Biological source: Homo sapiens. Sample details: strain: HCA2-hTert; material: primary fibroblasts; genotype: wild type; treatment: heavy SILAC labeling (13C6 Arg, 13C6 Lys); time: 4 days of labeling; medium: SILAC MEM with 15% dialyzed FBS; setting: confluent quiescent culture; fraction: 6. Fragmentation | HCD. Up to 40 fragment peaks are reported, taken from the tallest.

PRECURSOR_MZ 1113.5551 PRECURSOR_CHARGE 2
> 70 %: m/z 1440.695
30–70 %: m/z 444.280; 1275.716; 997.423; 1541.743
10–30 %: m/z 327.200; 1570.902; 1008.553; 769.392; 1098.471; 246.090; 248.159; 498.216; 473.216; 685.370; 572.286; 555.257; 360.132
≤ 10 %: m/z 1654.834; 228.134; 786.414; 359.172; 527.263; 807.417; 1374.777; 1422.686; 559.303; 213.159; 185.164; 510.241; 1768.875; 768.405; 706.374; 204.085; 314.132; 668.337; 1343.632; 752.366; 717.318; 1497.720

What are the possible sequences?
  VLNMNLTPTQGSYTFDPVTK | 99%

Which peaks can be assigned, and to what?
y13 (1440.695) | y4 (444.280) | y14 (1541.743) | b3 (327.200) | b7-NH3 (769.392) | int. NM (246.090) | y2 (248.159) | int. LNMN (473.216) | b6 (685.370) | b5 (572.286) | b5-NH3 (555.257) | int. NMN (360.132) | y15 (1654.834) | int. LN (228.134) | b7 (786.414) | int. LNM (359.172) | y7 (807.417) | y13-H2O (1422.686) | y5 (559.303) | b2 (213.159) | a2 (185.164) | y16 (1768.875) | b7-H2O (768.405) | y6 (706.374) | b6-NH3 (668.337) | y12 (1343.632)